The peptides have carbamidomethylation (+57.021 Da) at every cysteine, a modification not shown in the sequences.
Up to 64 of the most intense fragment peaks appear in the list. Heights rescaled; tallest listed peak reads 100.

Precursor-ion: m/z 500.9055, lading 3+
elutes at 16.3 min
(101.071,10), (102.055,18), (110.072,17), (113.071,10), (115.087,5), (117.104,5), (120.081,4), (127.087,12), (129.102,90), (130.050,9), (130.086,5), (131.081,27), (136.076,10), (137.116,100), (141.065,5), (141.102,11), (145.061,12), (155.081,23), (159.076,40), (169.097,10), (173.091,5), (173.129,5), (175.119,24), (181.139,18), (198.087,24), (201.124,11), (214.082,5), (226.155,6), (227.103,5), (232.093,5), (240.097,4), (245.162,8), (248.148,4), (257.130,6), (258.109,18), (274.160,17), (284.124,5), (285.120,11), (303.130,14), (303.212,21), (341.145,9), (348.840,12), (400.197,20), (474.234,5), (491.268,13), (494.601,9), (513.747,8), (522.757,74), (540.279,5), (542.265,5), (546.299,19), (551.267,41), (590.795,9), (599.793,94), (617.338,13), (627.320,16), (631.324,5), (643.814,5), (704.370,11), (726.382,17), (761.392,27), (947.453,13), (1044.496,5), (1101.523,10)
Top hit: ASGSPGPGEGSAGGEKR [near certain]
Monoisotopic mass: 1499.6964 Da
Precursor mass error: -1.2 ppm
Protein: Transcription intermediary factor 1-beta (TRIM28, Q13263)
Taxon: Homo sapiens
Neutral mass: 1499.695 Da
Order not shown by the fragments: A1-S2, G3-S4, G8-E9, G13-E15
Fragment assignments:
102.055: imm. E
127.087: internal PG-CO
131.081: a2
141.065: b2-H2O
145.061: internal SG
155.081: internal PG
159.076: b2
175.119: y1
198.087: b3-H2O
214.082: internal SGS-H2O
232.093: internal SGS
284.124: internal PGE
285.120: b4-H2O
303.130: b4
303.212: y2
341.145: internal GPGE
474.234: y10++
513.747: y11-H2O++
522.757: y11++
542.265: y12-H2O++
546.299: y5
551.267: y12++
590.795: y13-H2O++
599.793: y13++
617.338: y6
704.370: y7
761.392: y8
947.453: y10
1044.496: y11
1101.523: y12

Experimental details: Taxonomy: Homo sapiens. Recorded for this sample: strain: MCF-7; material: cell lysate; method: SILAC, Q Exactive; silac pair: MCF-7 vs MCF-7 control. The data were collected using HCD fragmentation.